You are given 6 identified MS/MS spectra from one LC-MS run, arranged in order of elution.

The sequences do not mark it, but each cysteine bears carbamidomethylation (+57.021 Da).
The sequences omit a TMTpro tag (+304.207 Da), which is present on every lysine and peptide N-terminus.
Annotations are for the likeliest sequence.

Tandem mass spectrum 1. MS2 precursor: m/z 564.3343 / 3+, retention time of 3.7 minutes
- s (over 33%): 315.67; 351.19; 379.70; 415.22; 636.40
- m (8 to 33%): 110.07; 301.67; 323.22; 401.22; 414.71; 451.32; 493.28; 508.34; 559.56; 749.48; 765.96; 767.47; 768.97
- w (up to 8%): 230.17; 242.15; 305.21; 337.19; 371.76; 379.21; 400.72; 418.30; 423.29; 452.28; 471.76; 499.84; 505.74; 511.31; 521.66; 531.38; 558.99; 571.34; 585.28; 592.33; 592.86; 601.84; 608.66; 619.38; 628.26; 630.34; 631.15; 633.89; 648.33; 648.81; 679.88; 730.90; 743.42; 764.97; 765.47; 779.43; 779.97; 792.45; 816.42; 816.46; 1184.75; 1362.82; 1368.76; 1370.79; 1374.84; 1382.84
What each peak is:
451.32 y1
508.34 y2
636.40 y4
749.48 y5
493.28 b2
630.34 b3
315.67 b3++
351.19 b4++
379.70 b5++
415.22 b6++
471.76 b7++
592.33 b10++
619.38 y4-NH3
242.15 internal GAI
110.07 immonium H
305.21 tag ion
Plausible peptides:
1) MGHAGAIIAGGK - 99%

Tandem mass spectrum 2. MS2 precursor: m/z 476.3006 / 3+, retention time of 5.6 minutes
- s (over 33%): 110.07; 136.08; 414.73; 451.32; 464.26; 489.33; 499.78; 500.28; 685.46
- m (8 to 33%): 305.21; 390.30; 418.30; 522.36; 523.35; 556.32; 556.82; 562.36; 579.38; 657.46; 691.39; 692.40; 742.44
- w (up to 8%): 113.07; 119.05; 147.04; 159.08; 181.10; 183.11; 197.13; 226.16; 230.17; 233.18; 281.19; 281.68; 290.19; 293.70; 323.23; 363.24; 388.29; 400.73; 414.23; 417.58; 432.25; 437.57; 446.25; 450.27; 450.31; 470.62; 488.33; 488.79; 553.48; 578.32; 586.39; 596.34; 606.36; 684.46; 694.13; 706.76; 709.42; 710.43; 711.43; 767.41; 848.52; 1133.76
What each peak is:
451.32 y1
226.16 y1++
579.38 y2
290.19 y2++
742.44 y3
418.30 b1
489.33 b2
586.39 b3
685.46 b4
848.52 b5
562.36 y2-NH3
281.68 y2-NH3++
390.30 a1
657.46 a4
470.62 prec-NH3+++
197.13 internal PV
136.08 immonium Y
305.21 tag ion
Plausible peptides:
1) LAPVYQK - 99%

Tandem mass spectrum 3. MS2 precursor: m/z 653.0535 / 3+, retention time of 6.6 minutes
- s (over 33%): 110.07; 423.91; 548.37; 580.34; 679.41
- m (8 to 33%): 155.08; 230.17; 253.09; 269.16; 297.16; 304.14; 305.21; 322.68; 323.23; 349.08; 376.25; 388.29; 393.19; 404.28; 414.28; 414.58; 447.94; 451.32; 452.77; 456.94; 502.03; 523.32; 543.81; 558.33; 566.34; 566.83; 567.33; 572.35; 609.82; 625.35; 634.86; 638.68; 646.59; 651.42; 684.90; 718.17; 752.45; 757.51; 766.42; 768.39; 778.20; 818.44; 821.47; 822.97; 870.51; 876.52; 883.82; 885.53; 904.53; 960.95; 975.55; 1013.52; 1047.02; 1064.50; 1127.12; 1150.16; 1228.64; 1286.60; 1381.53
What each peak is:
451.32 y1
548.37 y2
885.53 y5
376.25 b1
523.32 b2
580.34 b3
679.41 b4
904.53 b7
975.55 b8
876.52 a7
297.16 internal PGAA
393.19 internal APSH
110.07 immonium H
305.21 tag ion
Plausible peptides:
1) AFGVPGAAPSHLPK - 99%

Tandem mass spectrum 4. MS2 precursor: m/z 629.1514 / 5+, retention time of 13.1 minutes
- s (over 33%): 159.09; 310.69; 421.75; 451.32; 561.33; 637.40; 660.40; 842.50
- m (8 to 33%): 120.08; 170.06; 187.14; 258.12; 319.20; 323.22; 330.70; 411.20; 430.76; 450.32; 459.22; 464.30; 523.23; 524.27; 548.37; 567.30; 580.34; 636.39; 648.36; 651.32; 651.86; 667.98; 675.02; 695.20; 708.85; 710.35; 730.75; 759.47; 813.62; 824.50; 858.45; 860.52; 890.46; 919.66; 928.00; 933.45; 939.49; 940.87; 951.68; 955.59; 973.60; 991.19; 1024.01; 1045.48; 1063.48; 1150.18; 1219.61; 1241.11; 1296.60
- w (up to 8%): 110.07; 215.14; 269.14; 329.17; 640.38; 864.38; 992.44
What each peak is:
451.32 y1
637.40 y2
319.20 y2++
561.33 b3
660.40 b4
759.47 b5
860.52 b6
973.60 b7
310.69 y2-NH3++
842.50 b6-H2O
955.59 b7-H2O
187.14 internal TI-CO
215.14 internal TI
258.12 internal WA
524.27 internal PPTDL
110.07 immonium H
159.09 immonium W
Plausible peptides:
1) AGQVVTIWAAGAGATHSPPTDLVWK - 90%

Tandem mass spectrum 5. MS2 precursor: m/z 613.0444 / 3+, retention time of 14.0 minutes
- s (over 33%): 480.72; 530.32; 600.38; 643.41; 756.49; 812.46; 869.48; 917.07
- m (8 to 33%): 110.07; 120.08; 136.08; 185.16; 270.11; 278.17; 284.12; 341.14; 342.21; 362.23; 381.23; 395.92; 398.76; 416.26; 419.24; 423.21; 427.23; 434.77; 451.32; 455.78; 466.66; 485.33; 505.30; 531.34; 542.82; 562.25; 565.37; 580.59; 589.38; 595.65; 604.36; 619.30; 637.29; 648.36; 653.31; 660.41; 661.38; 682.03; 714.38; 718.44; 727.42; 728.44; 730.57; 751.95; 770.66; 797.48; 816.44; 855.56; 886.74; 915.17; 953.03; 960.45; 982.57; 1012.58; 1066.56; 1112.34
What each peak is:
416.26 y3
600.38 y5
812.46 y7
869.48 y8
982.57 y9
362.23 b1
530.32 b3
643.41 b4
756.49 b5
855.56 b6
270.11 internal GPD
284.12 internal PDA
341.14 internal GPDA
Plausible peptides:
1) GPALLVLGPDAIQLR - 99%

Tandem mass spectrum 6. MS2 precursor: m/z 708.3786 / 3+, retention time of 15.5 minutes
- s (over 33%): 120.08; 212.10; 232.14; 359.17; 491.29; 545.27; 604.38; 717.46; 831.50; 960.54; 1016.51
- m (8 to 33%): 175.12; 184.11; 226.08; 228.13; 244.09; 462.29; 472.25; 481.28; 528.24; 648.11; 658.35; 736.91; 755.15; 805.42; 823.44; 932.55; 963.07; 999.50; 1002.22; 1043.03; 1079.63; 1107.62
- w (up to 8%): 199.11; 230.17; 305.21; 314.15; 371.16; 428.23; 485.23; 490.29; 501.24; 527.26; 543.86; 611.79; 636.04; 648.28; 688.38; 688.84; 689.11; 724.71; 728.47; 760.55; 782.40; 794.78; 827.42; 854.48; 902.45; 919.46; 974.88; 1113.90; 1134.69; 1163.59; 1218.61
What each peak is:
175.12 y1
232.14 y2
545.27 y5
658.35 y6
805.42 y7
919.46 y8
1016.51 y9
1163.59 y10
491.29 b1
604.38 b2
717.46 b3
831.50 b4
960.54 b5
1107.62 b6
527.26 y5-H2O
528.24 y5-NH3
902.45 y8-NH3
932.55 a5
1079.63 a6
184.11 internal PN-CO
199.11 internal PT
212.10 internal PN
226.08 internal NE-H2O
228.13 internal LN
244.09 internal NE
359.17 internal FPN
371.16 internal PTDG
472.25 internal PNFI
120.08 immonium F
305.21 tag ion
Plausible peptides:
1) WLLNEFPNFIPTDGR - 99%

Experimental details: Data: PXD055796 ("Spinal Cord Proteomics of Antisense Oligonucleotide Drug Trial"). The biological source of the sample is Homo sapiens. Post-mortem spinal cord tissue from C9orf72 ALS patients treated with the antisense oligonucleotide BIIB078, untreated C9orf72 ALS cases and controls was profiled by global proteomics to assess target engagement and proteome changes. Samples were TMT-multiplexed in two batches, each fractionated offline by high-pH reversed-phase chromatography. Sample details: run type: fraction series; material: spinal cord tissue; extract: high-pH reversed-phase peptide fraction; fraction: 25. Cleaved with trypsin. How were the spectra acquired? On Orbitrap Astral, using HCD.